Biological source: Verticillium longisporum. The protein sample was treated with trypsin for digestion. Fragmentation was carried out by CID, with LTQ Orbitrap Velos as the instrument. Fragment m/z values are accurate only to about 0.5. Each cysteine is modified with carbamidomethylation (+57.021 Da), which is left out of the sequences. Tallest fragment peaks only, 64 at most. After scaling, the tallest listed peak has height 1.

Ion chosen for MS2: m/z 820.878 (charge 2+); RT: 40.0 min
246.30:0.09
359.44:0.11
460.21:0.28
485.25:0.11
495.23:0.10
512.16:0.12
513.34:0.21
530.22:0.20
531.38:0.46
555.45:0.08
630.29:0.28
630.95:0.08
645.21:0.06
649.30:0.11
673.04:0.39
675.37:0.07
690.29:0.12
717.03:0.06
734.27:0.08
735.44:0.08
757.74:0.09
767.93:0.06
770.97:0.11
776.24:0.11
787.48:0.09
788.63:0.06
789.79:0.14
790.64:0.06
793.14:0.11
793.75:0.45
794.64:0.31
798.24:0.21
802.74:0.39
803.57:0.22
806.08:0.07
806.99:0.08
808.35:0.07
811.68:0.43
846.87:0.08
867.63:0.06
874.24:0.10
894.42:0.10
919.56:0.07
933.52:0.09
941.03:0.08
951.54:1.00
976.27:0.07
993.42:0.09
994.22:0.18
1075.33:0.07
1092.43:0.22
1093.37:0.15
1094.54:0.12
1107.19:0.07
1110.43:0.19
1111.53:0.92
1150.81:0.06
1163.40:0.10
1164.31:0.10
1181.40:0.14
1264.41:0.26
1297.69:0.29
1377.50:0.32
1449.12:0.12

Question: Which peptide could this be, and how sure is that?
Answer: NGGDWCGTYVATIAR 0.99

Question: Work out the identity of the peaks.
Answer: 951.54: y9; 1111.53: y10; 531.38: y5; 811.68: parent-H2O 2+; 1377.50: b13-H2O; 1297.69: y11; 460.21: y4; 630.29: y6; 1092.43: b10-H2O; 513.34: y5-H2O; 530.22: b5; 1110.43: b10; 1181.40: b11; 512.16: b5-H2O; 690.29: b6; 359.44: y3; 649.30: y11 2+; 1163.40: b11-H2O; 894.42: y8; 1164.31: b11-H2O M+1; 246.30: y2; 993.42: b9-H2O; 933.52: y9-H2O

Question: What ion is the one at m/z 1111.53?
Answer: m/z 1111.53 represents y10, namely the last 10 residues (CGTYVATIAR), charge 1+.

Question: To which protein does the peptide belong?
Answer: Uncharacterized protein (BN1708_006741, A0A0G4KN56), residues 164 to 178.

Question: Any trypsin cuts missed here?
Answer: None present.

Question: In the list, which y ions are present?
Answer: y2, y3, y4, y5, y6, y8, y9, y10 and y11.